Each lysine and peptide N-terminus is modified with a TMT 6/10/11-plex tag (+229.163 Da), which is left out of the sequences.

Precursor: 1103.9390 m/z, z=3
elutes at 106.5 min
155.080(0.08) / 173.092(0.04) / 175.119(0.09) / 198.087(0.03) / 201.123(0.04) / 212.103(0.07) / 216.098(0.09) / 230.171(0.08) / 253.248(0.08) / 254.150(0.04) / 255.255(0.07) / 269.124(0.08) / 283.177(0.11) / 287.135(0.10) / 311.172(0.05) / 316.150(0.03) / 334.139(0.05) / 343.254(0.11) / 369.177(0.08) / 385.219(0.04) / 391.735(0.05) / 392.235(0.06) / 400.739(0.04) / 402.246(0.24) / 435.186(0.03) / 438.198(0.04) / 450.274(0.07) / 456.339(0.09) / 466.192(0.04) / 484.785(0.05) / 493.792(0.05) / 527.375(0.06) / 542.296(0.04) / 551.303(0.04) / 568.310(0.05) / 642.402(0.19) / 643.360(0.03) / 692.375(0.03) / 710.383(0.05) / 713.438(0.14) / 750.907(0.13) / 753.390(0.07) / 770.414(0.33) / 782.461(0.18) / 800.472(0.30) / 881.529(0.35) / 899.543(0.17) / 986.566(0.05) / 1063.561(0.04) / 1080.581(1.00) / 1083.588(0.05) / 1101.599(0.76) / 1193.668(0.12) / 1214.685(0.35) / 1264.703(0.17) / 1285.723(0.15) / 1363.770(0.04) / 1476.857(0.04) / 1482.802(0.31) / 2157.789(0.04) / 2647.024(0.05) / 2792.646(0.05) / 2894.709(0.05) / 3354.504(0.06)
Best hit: IIADASVSDIANTAFDLVALPGGVPGVDNLR
Match confidence: confident
Modified residues: only the fixed ones
Elemental formula: C144[13C]4H242N37[15N]O47
Theoretical neutral mass: 3308.7819 Da
Precursor mass error: +4.0 ppm
Backbone bonds with an ion: 19 of 30
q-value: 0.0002
Protein's organism: Pisum sativum
Residues the ladder does not order: N12-D16, P21-V24, P25-D28, N29-L30
Annotation: 175.119 = y1 | 402.246 = y3 | 770.414 = y7 | 1080.581 = y11 | 1193.668 = y12 | 1264.703 = y13 | 1363.770 = y14 | 1476.857 = y15 | 343.254 = b1 | 456.339 = b2 | 527.375 = b3 | 642.402 = b4 | 713.438 = b5 | 800.472 = b6 | 899.543 = b7 | 986.566 = b8 | 1101.599 = b9 | 1214.685 = b10 | 1285.723 = b11 | 385.219 = y3-NH3 | 753.390 = y7-NH3 | 1063.561 = y11-NH3 | 782.461 = b6-H2O | 881.529 = b7-H2O | 1083.588 = b9-H2O | 1482.802 = b13-H2O | 155.080 = PG internal | 173.092 = TA internal | 198.087 = NT-H2O internal | 212.103 = PGG internal | 216.098 = NT internal | 254.150 = GVP internal | 269.124 = ANT-H2O internal | 287.135 = ANT internal | 311.172 = PGGV internal | 316.150 = SDI internal | 334.139 = AFD internal | 369.177 = PGVD internal | 435.186 = TAFD internal | 230.171 = intact tag

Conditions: The sample material stems from Lathyrus oleraceus subsp. oleraceus. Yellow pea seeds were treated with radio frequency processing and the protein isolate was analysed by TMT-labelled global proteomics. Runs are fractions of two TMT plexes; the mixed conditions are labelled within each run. Experimental condition: material: seed protein isolate. Protease for the digest: trypsin. The measurements were made on Q Exactive.